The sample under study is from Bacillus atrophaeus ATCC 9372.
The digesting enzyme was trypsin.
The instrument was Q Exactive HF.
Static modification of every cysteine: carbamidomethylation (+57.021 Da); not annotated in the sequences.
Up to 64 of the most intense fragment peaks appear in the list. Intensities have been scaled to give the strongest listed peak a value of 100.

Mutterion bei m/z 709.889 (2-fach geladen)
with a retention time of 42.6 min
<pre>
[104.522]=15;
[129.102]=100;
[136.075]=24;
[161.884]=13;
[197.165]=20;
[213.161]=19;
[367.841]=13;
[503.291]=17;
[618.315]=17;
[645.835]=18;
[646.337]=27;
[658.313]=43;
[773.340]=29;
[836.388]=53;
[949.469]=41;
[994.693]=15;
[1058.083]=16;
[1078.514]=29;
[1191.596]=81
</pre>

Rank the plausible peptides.
1. KVIELSMDEARK, probability 99%

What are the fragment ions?
129.102 y1-18 | 503.291 y4 | 618.315 y5 | 645.835 y11(2+) | 646.337 y11(2+) isotope | 836.388 y7 | 949.469 y8 | 1078.514 y9 | 1191.596 y10

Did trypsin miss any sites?
The enzyme failed to cut after K1 and R11, giving a count of 2.